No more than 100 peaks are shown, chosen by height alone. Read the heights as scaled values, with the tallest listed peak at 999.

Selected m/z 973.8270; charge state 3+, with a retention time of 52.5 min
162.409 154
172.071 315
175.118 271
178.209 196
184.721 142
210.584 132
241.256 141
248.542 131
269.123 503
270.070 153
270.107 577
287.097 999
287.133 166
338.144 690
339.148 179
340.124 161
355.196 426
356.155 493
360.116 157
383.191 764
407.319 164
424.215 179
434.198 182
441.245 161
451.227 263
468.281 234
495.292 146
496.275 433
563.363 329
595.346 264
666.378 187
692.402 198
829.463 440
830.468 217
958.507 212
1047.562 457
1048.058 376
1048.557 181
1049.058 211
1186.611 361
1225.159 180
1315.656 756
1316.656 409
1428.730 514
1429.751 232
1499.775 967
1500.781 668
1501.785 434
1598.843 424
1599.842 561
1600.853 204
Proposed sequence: GNDAPGNSIPGDLIVAIEEVEHEFLKR (almost certain, 99%)
Mods: none
Monoisotopic mass: 2918.4774 Da
Bond coverage: 13 of 26
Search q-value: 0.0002
From protein: Chaperone protein DnaJ (dnaJ, A5F9S3)
Location: 230-256
Protein's organism: Flavobacterium johnsoniae
Order not shown by the fragments: G1-N2, A4-I9, P10-I14, E19-V20, F24-K26
Fragment annotation: 287.097 (b3) | 1499.775 (y12) | 383.191 (int IPGD) | 1315.656 (y10) | 1500.781 (y12 isotope) | 270.107 (int PGD) | 1599.842 (y13 isotope) | 1428.730 (y11) | 269.123 (int PGN) | 356.155 (int PGNS) | 1047.562 (y18++) | 829.463 (y6) | 1501.785 (y12 2nd isotope) | 496.275 (int PGDLI) | 355.196 (int SIPG) | 1598.843 (y13) | 1316.656 (y10 isotope) | 1048.058 (y18++ isotope) | 1186.611 (y9) | 563.363 (y4) | 172.071 (b2) | 175.118 (y1) | 830.468 (y6 isotope) | 958.507 (y7) | 1049.058 (y18++ 3rd isotope) | 1600.853 (y13 2nd isotope) | 692.402 (y5) | 1048.557 (y18++ 2nd isotope) | 340.124 (b4-H2O) | 270.070 (b3-NH3)

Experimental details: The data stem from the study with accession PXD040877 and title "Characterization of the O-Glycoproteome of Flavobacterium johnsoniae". Origin (species): Flavobacterium johnsoniae UW101. The sample: strain: UW101; material: soluble fraction; extract: SDS-PAGE gel bands, trypsin digest. Protein cleavage by trypsin. MS/MS acquired on Orbitrap Fusion Lumos.